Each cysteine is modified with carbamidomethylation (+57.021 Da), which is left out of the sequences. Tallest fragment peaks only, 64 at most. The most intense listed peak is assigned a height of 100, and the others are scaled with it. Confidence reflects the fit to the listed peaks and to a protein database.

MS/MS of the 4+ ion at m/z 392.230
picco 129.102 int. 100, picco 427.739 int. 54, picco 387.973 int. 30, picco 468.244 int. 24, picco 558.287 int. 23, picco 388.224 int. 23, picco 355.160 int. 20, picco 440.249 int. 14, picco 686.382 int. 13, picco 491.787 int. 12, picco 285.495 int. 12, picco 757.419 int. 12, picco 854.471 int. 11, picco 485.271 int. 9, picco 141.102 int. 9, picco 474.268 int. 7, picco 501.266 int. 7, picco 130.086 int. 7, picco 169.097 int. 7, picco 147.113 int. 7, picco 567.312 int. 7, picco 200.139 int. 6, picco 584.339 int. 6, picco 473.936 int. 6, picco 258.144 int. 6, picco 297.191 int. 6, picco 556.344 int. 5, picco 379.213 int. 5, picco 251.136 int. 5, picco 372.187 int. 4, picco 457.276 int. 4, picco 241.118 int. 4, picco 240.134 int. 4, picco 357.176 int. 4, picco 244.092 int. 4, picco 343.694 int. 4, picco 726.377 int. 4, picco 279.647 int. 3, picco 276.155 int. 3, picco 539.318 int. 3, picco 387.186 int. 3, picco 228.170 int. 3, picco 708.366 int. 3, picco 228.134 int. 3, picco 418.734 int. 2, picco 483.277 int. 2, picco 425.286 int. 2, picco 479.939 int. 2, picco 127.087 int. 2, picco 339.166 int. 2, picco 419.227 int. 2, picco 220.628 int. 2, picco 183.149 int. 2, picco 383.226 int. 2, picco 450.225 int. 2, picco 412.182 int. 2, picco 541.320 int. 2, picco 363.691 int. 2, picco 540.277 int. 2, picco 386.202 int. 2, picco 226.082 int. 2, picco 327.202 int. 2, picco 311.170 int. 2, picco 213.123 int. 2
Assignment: KENIVKPAKGPQEK, high
PTMs: none
Chemical formula: C69H120N20O21
Matched intensity: 93%
Taxon: Homo sapiens
Order not fixed by the main ion series: P11-Q12
Labelled peaks: 129.102 is y1-H2O+; 130.086 is y1-NH3+; 141.102 is internal PA-CO; 147.113 is y1+; 169.097 is internal PA; 200.139 is internal AK; 226.082 is internal EN-H2O; 228.134 is internal NI; 228.170 is internal VK; 240.134 is b2-H2O+; 241.118 is b2-NH3+; 244.092 is internal EN; 251.136 is y4++; 258.144 is b2+; 276.155 is y2+; 279.647 is y5++; 285.495 is y8+++; 297.191 is internal KPA; 327.202 is internal NIV; 339.166 is internal ENI-H2O; 343.694 is y6++; 355.160 is b3-NH3+; 357.176 is internal ENI; 372.187 is b3+; 379.213 is y7++; 386.202 is y3-H2O+; 387.186 is y3-NH3+; 387.973 is parent-NH3++++; 388.224 is parent-NH3++++ isotope; 412.182 is internal GPQE; 418.734 is y8-H2O++; 419.227 is y8-NH3++; 425.286 is internal KPAK; 427.739 is y8++; 457.276 is a4+; 468.244 is b4-NH3+; 473.936 is b13+++; 474.268 is b13+++ isotope; 479.939 is y13+++; 483.277 is y9-NH3++; 485.271 is b4+; 491.787 is y9++; 501.266 is y4+; 540.277 is y5-H2O+; 541.320 is y10++; 556.344 is a5+; 558.287 is y5+; 567.312 is b5-NH3+; 584.339 is b5+; 686.382 is y6+; 757.419 is y7+; 854.471 is y8+

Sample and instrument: Source species: Homo sapiens. The sample: strain: HEK293T; material: cells. Protein cleavage by trypsin. How were the ions fragmented? By HCD.